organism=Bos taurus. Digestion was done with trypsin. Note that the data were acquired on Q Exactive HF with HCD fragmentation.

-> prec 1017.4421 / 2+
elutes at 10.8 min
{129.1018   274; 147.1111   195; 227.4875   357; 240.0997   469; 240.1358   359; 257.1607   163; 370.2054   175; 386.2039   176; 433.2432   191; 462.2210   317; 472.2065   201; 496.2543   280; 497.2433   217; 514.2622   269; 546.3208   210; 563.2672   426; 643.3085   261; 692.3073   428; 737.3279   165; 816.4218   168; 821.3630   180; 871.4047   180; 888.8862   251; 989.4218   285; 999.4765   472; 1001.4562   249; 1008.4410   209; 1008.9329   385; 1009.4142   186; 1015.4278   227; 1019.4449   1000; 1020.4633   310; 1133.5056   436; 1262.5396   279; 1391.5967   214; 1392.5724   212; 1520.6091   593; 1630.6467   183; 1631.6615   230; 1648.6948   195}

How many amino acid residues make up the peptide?
17 residues long.

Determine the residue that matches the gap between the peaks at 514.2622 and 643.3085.
Observed 129.0463, residue mass 129.0426, matched to glutamate (E).

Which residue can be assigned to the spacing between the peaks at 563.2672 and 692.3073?
The spacing of 129.0401 matches glutamate (E), whose residue mass is 129.0426.

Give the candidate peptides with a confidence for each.
[Acetyl]-SQKQEEENPTEETGEEK 99%

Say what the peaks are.
129.10: y1-H2O; 147.11: y1; 240.10: b2-H2O; 257.16: int. QK; 386.20: b3; 462.22: y4; 496.25: b4-H2O; 497.24: b4-NH3; 514.26: b4; 563.27: y5; 643.31: b5; 692.31: y6; 821.36: y7; 888.89: y15^2+; 1001.46: y9-H2O; 1008.44: prec-H2O^2+; 1008.93: prec-NH3^2+; 1015.43: b8; 1019.44: y9; 1133.51: y10; 1262.54: y11; 1391.60: y12; 1520.61: y13; 1630.65: y14-H2O; 1631.66: y14-NH3; 1648.69: y14